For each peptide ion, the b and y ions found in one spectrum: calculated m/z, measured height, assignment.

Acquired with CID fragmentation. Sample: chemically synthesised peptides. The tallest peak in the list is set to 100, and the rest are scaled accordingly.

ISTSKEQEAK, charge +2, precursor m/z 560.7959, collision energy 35
201.123; 6 (b_2)
218.150; 30 (y_2)
347.193; 3 (y_3)
366.698; 3 (y_6²⁺)
389.203; 2 (b_4)
410.214; 4 (y_7²⁺)
452.225; 37 (b_8²⁺)
460.738; 65 (y_8²⁺)
475.251; 10 (y_4)
487.743; 3 (b_9²⁺)
504.254; 100 (y_9²⁺)
517.298; 6 (b_5)
604.294; 23 (y_5)
646.341; 8 (b_6)
732.389; 14 (y_6)
774.399; 6 (b_7)
819.421; 23 (y_7)
903.442; 41 (b_8)
920.468; 23 (y_8)
974.479; 13 (b_9)
1007.500; 7 (y_9)

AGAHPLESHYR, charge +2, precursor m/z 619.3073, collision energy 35
337.162; 21 (b_4)
338.182; 3 (y_2)
434.215; 1 (b_5)
450.720; 5 (b_9²⁺)
475.241; 2 (y_3)
519.759; 21 (y_8²⁺)
547.299; 3 (b_6)
555.278; 2 (y_9²⁺)
562.273; 10 (y_4)
583.789; 5 (y_10²⁺)
676.341; 7 (b_7)
691.316; 5 (y_5)
763.373; 2 (b_8)
804.400; 6 (y_6)
900.432; 3 (b_9)
901.453; 100 (y_7)
1038.512; 1 (y_8)
1063.496; 3 (b_10)

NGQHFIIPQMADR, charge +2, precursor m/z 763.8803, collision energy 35
300.130; 2 (b_3)
361.183; 2 (y_3)
437.189; 8 (b_4)
472.255; 1 (y_8²⁺)
492.223; 2 (y_4)
518.272; 2 (b_9²⁺)
545.789; 6 (y_9²⁺)
583.792; 2 (b_10²⁺)
584.258; 20 (b_5)
614.319; 31 (y_10²⁺)
619.311; 1 (b_11²⁺)
620.282; 3 (y_5)
676.824; 1 (b_12²⁺)
678.348; 6 (y_11²⁺)
697.342; 30 (b_6)
706.859; 42 (y_12²⁺)
717.335; 100 (y_6)
810.426; 51 (b_7)
830.419; 42 (y_7)
943.503; 47 (y_8)
1035.537; 2 (b_9)
1090.571; 39 (y_9)
1166.578; 2 (b_10)
1227.630; 13 (y_10)
1352.642; 5 (b_12)

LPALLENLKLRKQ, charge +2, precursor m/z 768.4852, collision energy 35
275.171; 1 (y_2)
282.181; 7 (b_3)
395.265; 4 (b_4)
431.272; 4 (y_3)
508.349; 2 (b_5)
544.357; 8 (y_4)
553.353; 1 (b_10²⁺)
571.356; 2 (y_9²⁺)
627.898; 7 (y_10²⁺)
631.403; 6 (b_11²⁺)
637.392; 13 (b_6)
663.417; 6 (y_11²⁺)
672.452; 10 (y_5)
695.451; 100 (b_12²⁺)
711.943; 15 (y_12²⁺)
751.435; 67 (b_7)
785.536; 3 (y_6)
864.519; 5 (b_8)
899.578; 10 (y_7)
992.614; 3 (b_9)
1028.621; 10 (y_8)
1105.698; 4 (b_10)
1141.705; 7 (y_9)
1254.789; 2 (y_10)
1261.799; 6 (b_11)
1325.826; 2 (y_11)
1389.894; 12 (b_12)